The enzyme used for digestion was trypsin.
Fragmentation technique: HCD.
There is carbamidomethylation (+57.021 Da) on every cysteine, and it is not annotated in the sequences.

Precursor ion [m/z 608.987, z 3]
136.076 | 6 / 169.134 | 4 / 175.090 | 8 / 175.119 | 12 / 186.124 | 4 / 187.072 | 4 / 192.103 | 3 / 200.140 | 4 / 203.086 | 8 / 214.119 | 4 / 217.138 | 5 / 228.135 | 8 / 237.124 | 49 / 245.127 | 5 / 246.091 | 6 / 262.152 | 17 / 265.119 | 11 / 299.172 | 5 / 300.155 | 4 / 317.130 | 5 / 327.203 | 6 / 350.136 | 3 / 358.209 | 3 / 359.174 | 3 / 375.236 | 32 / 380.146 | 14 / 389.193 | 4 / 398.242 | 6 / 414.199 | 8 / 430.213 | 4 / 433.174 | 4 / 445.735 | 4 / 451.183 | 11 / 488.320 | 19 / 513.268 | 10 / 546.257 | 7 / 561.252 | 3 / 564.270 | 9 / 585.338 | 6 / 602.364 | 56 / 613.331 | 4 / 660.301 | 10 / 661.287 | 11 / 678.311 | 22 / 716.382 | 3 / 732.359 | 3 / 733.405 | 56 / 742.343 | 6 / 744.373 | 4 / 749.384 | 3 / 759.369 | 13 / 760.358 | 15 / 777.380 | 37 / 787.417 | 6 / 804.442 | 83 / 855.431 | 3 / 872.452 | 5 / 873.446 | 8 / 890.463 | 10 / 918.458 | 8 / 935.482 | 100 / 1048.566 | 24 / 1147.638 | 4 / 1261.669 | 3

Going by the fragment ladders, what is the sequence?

Given a precursor m/z of 608.987 and a charge of 3+, the neutral mass equals 1823.939 Da.

For the y series, read from the C-terminus and start from water plus a proton (19.018):
y1 175.119: +156.101 = R
y2 262.152: +87.033 = S
y3 375.236: +113.084 = L/I
y4 488.320: +113.084 = L/I
y5 602.364: +114.044 = N
y6 733.405: +131.041 = M
y7 804.442: +71.037 = A
y8 935.482: +131.040 = M
y9 1048.566: +113.084 = L/I
y10 1147.638: +99.072 = V
y11 1261.669: +114.031 = N
Interval from the last y ion to the full peptide (MH+): 563.28 = an unread stretch

b ladder from the N-terminus, baseline proton = 1.007:
b2 265.119: +264.112 = tentatively T + Y, order unknown
b3 380.146: +115.027 = D
b4 451.183: +71.037 = A
b5 564.270: +113.087 = L/I
b6 678.311: +114.041 = N
b7 777.380: +99.069 = V
b8 890.463: +113.083 = L/I

Combined: <gap 264.112>DALNVLMAMNLLSR. These steps give only the mass of each gap. L = Leu or Ile.

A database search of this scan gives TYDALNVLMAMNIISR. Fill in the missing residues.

The gap of 264.112 is TY, calculated 264.111.
Calculated mass 1823.927 Da; observed 1823.939 Da.

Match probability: 0.99
Explained peaks:
- 175.12: y1
- 262.15: y2
- 375.24: y3
- 488.32: y4
- 602.36: y5
- 733.41: y6
- 804.44: y7
- 935.48: y8
- 1048.57: y9
- 1147.64: y10
- 1261.67: y11
- 265.12: b2
- 380.15: b3
- 451.18: b4
- 564.27: b5
- 678.31: b6
- 777.38: b7
- 890.46: b8
- 245.13: y2-NH3
- 358.21: y3-NH3
- 585.34: y5-NH3
- 716.38: y6-NH3
- 787.42: y7-NH3
- 918.46: y8-NH3
- 433.17: b4-H2O
- 546.26: b5-H2O
- 660.30: b6-H2O
- 661.29: b6-NH3
- 759.37: b7-H2O
- 760.36: b7-NH3
- 872.45: b8-H2O
- 237.12: a2
- 749.38: a7
- 175.09: internal MA-CO
- 186.12: internal NV-CO
- 187.07: internal DA
- 200.14: internal LN-CO
- 203.09: internal MA
- 214.12: internal NV
- 228.14: internal LN
- 246.09: internal MN
- 299.17: internal ALN
- 300.16: internal DAL
- 317.13: internal AMN
- 327.20: internal LNV
- 350.14: internal YDA
- 359.17: internal MNI
- 398.24: internal ALNV
- 414.20: internal DALN
- 430.21: internal AMNI
- 136.08: immonium Y